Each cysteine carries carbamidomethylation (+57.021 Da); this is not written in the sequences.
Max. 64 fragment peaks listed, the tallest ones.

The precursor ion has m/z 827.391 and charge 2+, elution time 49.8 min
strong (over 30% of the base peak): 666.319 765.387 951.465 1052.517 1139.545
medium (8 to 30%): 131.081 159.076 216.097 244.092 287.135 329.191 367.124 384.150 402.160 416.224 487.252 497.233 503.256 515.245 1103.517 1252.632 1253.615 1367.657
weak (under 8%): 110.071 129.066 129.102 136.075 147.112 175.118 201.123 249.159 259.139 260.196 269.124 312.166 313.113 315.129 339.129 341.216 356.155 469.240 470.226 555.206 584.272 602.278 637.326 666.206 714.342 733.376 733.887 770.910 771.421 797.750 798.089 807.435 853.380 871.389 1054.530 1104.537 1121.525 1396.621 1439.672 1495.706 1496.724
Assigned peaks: 129.066 -> internal AG, 131.081 -> a2, 136.075 -> imm(Y), 159.076 -> b2, 175.118 -> y1, 201.123 -> internal IS, 216.097 -> b3, 244.092 -> internal GAN(+0.98), 259.139 -> a4, 269.124 -> b4-H2O, 287.135 -> b4, 312.166 -> y3-NH3, 315.129 -> internal AGAN(+0.98), 329.191 -> y3, 384.150 -> b5-H2O, 402.160 -> b5, 416.224 -> y4, 487.252 -> a6, 497.233 -> b6-H2O, 503.256 -> y5, 515.245 -> b6, 584.272 -> b7-H2O, 602.278 -> b7, 666.319 -> y6, 765.387 -> y7, 871.389 -> b9-H2O, 951.465 -> y8, 1052.517 -> y9, 1121.525 -> y10-H2O, 1139.545 -> y10, 1252.632 -> y11, 1367.657 -> y12, 1495.706 -> y14
Hits:
- SAGAN(+0.98)ISTWVYSSPGR (confidence 90%)
Modified residues: deamidation on N5 | Explained intensity: 84% | From protein: Tripeptidyl-peptidase 1 (TPP1, O14773) | Protein positions: 282-297 | Precursor neutral mass: 1652.767 Da

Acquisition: organism=Homo sapiens. Peptide fragmentation: HCD.